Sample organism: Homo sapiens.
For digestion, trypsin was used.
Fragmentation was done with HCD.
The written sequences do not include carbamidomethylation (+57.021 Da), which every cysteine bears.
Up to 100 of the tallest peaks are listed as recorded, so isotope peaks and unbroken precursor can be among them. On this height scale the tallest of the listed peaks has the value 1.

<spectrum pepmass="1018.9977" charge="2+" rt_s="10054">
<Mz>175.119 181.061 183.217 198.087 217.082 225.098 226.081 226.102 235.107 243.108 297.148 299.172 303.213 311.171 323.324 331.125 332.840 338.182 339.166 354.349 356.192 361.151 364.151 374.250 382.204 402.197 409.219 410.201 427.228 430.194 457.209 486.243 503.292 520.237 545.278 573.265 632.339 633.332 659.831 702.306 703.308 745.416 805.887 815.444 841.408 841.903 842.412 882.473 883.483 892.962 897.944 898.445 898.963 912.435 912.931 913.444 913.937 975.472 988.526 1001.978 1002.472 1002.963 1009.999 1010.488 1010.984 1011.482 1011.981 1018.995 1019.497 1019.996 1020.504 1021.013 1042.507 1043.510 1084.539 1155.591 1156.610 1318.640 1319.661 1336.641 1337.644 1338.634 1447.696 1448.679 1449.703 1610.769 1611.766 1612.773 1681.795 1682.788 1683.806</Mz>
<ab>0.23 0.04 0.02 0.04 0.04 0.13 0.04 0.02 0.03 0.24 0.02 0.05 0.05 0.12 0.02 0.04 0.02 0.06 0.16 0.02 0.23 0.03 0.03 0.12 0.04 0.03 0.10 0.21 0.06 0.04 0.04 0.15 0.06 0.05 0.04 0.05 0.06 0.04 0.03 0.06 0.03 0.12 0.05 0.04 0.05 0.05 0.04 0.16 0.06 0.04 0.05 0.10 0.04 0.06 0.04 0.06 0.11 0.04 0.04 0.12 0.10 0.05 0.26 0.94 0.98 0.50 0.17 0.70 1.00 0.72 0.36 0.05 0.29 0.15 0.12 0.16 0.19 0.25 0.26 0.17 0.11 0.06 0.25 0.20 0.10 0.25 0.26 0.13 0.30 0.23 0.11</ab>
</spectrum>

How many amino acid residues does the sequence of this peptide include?
A total of 16 residues.

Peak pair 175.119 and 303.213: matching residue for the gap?
The gap amounts to 128.094; the matching residue is lysine (K) at residue mass 128.095.

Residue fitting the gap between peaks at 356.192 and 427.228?
With a residue mass of 71.037, alanine (A) matches the gap of 71.036.

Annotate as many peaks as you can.
- y1, 175.119
- y2, 303.213
- y3, 374.250
- y4, 503.292
- y5, 632.339
- y6, 745.416
- y7, 882.473
- y8, 1042.507
- y9, 1155.591
- y10²⁺, 659.831
- y11, 1447.696
- y12, 1610.769
- y12²⁺, 805.887
- y13, 1681.795
- y13²⁺, 841.408
- y14²⁺, 897.944
- b2, 243.108
- b3, 356.192
- b4, 427.228
- b2-H2O, 225.098
- b2-NH3, 226.081
- b3-H2O, 338.182
- b3-NH3, 339.166
- b4-H2O, 409.219
- b4-NH3, 410.201
- b5-NH3, 573.265
- b6-NH3, 702.306
- parent-NH3²⁺, 1010.488
- parent²⁺, 1018.995
- AY internal, 235.107
- NIA internal, 299.172
- AYE internal, 364.151
- b2-H2O isotope, 226.102
- b6-NH3 isotope, 703.308
- y13²⁺ isotope, 841.903
- y13²⁺ 2nd isotope, 842.412
- y7 isotope, 883.483
- y14²⁺ isotope, 898.445
- parent-NH3²⁺ isotope, 1010.984
- parent-NH3²⁺ 2nd isotope, 1011.482
- parent-NH3²⁺ 3rd isotope, 1011.981
- parent²⁺ isotope, 1019.497
- parent²⁺ 2nd isotope, 1019.996
- parent²⁺ 3rd isotope, 1020.504
- y8 isotope, 1043.510
- y12 isotope, 1611.766
- y12 2nd isotope, 1612.773
- y13 isotope, 1682.788

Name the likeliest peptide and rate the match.
QNIAYEYLCHLEEAKR (0.99)

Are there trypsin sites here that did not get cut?
The sequence shows 1: after K15.

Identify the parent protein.
Ras GTPase-activating-like protein IQGAP2 (IQGAP2, Q13576), residues 34 to 49.